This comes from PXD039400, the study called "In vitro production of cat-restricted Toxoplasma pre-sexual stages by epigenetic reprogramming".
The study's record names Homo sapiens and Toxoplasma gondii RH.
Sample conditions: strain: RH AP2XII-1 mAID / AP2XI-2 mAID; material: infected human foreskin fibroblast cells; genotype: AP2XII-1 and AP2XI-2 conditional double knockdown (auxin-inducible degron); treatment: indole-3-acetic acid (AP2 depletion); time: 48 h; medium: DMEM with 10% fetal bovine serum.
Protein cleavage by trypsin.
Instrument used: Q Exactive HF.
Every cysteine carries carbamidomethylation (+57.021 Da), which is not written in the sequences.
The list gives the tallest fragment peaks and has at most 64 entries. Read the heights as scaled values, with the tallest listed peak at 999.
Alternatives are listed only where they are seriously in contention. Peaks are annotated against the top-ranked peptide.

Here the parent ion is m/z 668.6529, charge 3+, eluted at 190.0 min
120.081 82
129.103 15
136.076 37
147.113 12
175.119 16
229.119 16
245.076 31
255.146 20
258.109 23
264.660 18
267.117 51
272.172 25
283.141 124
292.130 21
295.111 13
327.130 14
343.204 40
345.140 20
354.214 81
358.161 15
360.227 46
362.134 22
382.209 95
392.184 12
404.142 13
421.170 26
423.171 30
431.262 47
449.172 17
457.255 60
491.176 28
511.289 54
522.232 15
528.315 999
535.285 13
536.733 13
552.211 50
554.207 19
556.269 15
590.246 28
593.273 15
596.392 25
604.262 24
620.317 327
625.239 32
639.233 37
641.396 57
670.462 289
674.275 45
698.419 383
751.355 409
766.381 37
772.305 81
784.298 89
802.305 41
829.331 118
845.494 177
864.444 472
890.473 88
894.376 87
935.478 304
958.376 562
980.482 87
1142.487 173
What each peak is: y1 +K 147.113; y3 +NV 360.227; y4 +A 431.262; y5 +P 528.315; y5++ 264.660; y6 +I 641.396; y7 +G 698.419; y8 +F 845.494; b2 +MY 295.111; b3 +Q 423.171; b4 +E 552.211; b5 +S 639.233; b6 +Y 802.305; y1-H2O 129.103; y3-NH3 343.204; y5-NH3 511.289; b6-H2O 784.298; a2 267.117; internal PAN 283.141; internal QES-H2O 327.130; internal QES 345.140; internal LDE 358.161; internal PANV 382.209; internal YLD 392.184; internal YQE 421.170; Imm-F 120.081; Imm-Y 136.076
Likeliest peptide: MYQESYLDEFGIPANVK
Confidence: 0.99
PTMs: none | Intensity explained: 41% | Cleavages seen: 12 of 16 | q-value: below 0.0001
Likely co-fragmented peptide: M(ox)HPGDAFGELALMYNAPR, 3+, precursor 669.32. Ions: y1 175.119; y2 272.172; y4 457.255; y5 620.317; b6 625.239; y6 751.355; b7 772.305; b8 829.331; y7 864.444; y8 935.478; b9 958.376; b11 1142.487